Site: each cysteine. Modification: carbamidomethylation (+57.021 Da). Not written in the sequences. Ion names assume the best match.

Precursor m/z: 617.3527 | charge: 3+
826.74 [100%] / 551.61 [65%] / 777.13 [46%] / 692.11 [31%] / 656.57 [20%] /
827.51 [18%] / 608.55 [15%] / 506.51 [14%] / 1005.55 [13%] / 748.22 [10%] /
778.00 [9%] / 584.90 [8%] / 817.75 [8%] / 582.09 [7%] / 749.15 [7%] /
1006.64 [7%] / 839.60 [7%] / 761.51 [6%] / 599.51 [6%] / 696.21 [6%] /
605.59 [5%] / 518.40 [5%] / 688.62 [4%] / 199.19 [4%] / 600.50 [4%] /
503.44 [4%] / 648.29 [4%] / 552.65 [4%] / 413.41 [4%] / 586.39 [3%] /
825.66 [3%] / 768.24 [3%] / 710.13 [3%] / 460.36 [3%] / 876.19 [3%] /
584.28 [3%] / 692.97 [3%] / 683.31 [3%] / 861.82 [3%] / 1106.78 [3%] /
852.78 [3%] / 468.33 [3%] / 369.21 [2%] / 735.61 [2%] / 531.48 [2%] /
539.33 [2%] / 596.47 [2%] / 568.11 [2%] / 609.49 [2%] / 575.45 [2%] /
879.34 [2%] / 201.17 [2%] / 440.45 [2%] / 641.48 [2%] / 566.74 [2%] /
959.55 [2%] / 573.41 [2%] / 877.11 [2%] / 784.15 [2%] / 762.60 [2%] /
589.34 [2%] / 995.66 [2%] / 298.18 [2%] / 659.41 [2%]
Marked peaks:
460.36,y4
575.45,y5 +D
688.62,y6 +L
825.66,y7 +H
506.51,y9++ +GE
656.57,y12++ +GKD
692.11,y13++ +A
748.22,y14++ +I
777.13,y15++ +G
826.74,y16++ +V
551.61,y16+++
876.19,y17++ +V
199.19,b2 +VV
468.33,b5 +VGI
539.33,b6 +A
596.47,b7 +G
839.60,b9 +KD
582.09,b12++ +GEH
852.78,b17++
Best match: VVVGIAGKDGEHLDLLSK
Conf.: very strong, 99%
Modified residues: none
Formula: C82H140N22O26
Calculated monoisotopic mass: 1849.0309 Da
Precursor error: +2.9 ppm
Share of listed intensity explained: 63%
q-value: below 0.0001
Protein: Mannitol-specific phosphotransferase enzyme IIA component (mtlF, P0A0D7)
Residues: 95-112
Stretches of unproven order: K8-D9, G10-E11, L15-S17

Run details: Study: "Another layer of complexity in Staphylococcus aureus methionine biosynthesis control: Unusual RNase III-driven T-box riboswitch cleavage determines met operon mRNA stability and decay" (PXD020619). Sample species: Staphylococcus aureus subsp. aureus str. Newman. Experimental condition: strain: Newman; material: cells; medium: chemically defined medium without methionine; treatment: methionine addition after methionine deprivation; dose: 10 mM methionine; time: 240 min after methionine addition; method: Orbitrap Elite, label-free. enzyme=trypsin. Fragment ions were generated by CID. Fragment tolerance: 0.5 m/z.